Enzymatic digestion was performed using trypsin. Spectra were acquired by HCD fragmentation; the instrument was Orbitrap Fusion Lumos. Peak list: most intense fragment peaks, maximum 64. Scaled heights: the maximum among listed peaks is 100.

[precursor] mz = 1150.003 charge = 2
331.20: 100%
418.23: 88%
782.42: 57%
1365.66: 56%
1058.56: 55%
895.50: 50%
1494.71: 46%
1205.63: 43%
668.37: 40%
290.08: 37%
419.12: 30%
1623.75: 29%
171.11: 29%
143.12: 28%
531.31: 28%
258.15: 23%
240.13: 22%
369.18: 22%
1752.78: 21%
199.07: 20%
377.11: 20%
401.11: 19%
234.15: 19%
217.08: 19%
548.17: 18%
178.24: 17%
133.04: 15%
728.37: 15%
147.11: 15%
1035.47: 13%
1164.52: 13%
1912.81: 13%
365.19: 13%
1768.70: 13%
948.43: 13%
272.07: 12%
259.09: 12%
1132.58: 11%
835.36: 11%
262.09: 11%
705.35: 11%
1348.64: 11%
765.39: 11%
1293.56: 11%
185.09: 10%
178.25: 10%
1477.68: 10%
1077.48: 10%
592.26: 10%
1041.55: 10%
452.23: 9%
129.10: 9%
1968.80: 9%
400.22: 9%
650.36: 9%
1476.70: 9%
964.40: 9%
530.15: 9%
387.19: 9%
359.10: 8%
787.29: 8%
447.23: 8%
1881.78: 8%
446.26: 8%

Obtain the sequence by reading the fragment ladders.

The uncharged mass of the precursor at m/z 1150.003 (2+) is 2297.991 Da.

y series from the C-terminal end, starting value H2O + H+ (19.018):
y1 147.11: +128.09 = K
y2 234.15: +87.04 = S
y3 331.20: +97.05 = P
y4 418.23: +87.03 = S
y5 531.31: +113.08 = L/I
y6 668.37: +137.06 = H
y7 782.42: +114.05 = N
y8 895.50: +113.08 = L/I
y9 1058.56: +163.06 = Y
y10 1205.63: +147.07 = F
y11 1365.66: +160.03 = C(+57.02)
y12 1494.71: +129.05 = E
y13 1623.75: +129.04 = E
y14 1752.78: +129.03 = E
y15 1912.81: +160.03 = C(+57.02)
From the last y ion to the intact peptide (MH+): 386.19 = an unresolved gap

b series (read from the N-terminus; start 1.007, a proton):
b2 171.11: +170.10 = a gap that may be A + V, or G + L/I (this step gives no order)
b3 258.15: +87.04 = S
b4 387.19: +129.04 = E
b ion 1768.70: +1381.51 = an unresolved gap
b ion 1881.78: +113.08 = L/I
b ion 1968.80: +87.02 = S
Gap between the last b ion and the whole peptide (MH+, less water): 312.19 = possibly R + R

Partial sequence: {170.10}SEC[Carbamidomethyl]EEEC[Carbamidomethyl]FYLNHLSPSK. L stands for leucine or isoleucine, which have the same mass.

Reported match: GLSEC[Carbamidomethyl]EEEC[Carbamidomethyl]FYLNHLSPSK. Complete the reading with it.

170.10: GL, 170.106 by calculation
The peptide's calculated mass is 2297.993 Da.

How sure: 99%
Interpreted peaks: 129.10: y1-H2O, 133.04: immonium C(cam), 143.12: a2, 147.11: y1, 171.11: b2, 185.09: internal SP, 199.07: internal SE-H2O, 217.08: internal SE, 234.15: y2, 240.13: b3-H2O, 258.15: b3, 259.09: internal EE, 262.09: internal EC[Carbamidomethyl]-CO, 272.07: internal EC[Carbamidomethyl]-H2O, 290.08: internal EC[Carbamidomethyl], 331.20: y3, 359.10: internal SEC[Carbamidomethyl]-H2O, 365.19: internal LNH, 369.18: b4-H2O, 377.11: internal SEC[Carbamidomethyl], 387.19: b4, 400.22: y4-H2O, 401.11: internal EC[Carbamidomethyl]E-H2O, 418.23: y4, 419.12: internal EC[Carbamidomethyl]E, 452.23: internal NHLS, 531.31: y5, 548.17: internal EC[Carbamidomethyl]EE, 650.36: y6-H2O, 668.37: y6, 765.39: y7-NH3, 782.42: y7, 787.29: b7-H2O, 895.50: y8, 1041.55: y9-NH3, 1058.56: y9, 1205.63: y10, 1348.64: y11-NH3, 1365.66: y11, 1476.70: y12-H2O, 1477.68: y12-NH3, 1494.71: y12, 1623.75: y13, 1752.78: y14, 1768.70: b14, 1881.78: b15, 1912.81: y15, 1968.80: b16